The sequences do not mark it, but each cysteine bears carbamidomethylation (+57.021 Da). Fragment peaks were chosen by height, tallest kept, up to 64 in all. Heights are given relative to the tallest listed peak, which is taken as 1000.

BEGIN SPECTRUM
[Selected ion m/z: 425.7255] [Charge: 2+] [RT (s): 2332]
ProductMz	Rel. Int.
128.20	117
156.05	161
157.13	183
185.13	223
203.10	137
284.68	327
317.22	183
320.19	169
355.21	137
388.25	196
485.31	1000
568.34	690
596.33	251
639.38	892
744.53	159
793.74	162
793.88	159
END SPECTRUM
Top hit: LAT(+79.97)PAGLK, firm, 99%
PTMs: phosphorylation on T3; Elemental formula: C35H64N9O13P; Theoretical neutral mass: 849.4361 Da; Mass error: +0.4 ppm
Peak labels:
mz,ion
157.13,a2
185.13,b2
284.68,y6-H3PO4^2
317.22,y3
320.19,y7-H3PO4^2
388.25,y4
485.31,y5
568.34,y6-H3PO4
639.38,y7-H3PO4

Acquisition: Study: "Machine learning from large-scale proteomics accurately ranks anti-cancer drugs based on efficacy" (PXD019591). This one is from Homo sapiens. Experimental condition: material: cancer cell line. The enzyme used for digestion was trypsin. Acquisition was done on Q Exactive Plus.